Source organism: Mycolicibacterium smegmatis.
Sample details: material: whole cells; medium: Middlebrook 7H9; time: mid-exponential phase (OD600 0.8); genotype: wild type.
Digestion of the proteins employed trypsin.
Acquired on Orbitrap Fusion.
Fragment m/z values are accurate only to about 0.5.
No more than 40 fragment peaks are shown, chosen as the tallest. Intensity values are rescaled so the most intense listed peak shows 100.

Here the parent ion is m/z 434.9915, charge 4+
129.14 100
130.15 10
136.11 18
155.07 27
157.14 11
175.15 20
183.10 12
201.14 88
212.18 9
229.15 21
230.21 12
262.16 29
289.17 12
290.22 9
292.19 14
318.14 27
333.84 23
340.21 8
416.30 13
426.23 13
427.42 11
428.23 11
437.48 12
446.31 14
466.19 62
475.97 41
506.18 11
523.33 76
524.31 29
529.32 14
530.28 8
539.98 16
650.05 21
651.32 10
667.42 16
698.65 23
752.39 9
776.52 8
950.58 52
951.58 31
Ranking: {"IDLPGYKPTTKPHNR": "very strong"}
Monoisotopic mass: 1735.9370 Da; Mass error: -0.0 ppm; Intensity explained: 61%; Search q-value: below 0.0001; Protein match: Acetolactate synthase (ilvB, I7FZV4); Residues: 211-225; Protein's organism: Mycolicibacterium smegmatis; Precursor neutral mass: 1735.937 Da
Fragment annotation:
136.11: immonium Y
157.14: y1-H2O
175.15: y1
201.14: a2
229.15: b2
262.16: y4++
289.17: y2
426.23: y3
466.19: y12+++
475.97: y8++
523.33: y4
524.31: y4 isotope
539.98: y9++
650.05: y11++
651.32: y5
698.65: y12++
752.39: y6
950.58: y8
951.58: y8 isotope